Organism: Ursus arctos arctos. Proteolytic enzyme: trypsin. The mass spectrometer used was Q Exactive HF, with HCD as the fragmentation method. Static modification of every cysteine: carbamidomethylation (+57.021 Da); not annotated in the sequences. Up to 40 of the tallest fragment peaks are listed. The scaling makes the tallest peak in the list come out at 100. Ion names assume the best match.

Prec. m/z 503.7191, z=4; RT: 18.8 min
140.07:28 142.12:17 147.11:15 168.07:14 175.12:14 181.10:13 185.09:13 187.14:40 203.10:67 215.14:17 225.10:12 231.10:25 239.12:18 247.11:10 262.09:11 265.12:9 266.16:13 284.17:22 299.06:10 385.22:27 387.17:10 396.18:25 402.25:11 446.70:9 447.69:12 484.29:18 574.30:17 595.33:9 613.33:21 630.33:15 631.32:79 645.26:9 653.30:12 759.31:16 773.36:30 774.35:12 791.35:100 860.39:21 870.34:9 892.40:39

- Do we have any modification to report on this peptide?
  No, there is none to report.

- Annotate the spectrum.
  y1: 147.11
y2: 284.17
y3: 385.22
y4: 484.29
y5: 613.33
y6: 773.36
y7: 860.39
b2: 231.10
y2-H2O: 266.16
y5-H2O: 595.33
a2: 203.10

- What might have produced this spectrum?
  TEYQSHENYSCEVTHK
Probability: 99%

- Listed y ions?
  y1, y2, y3, y4, y5, y6 and y7.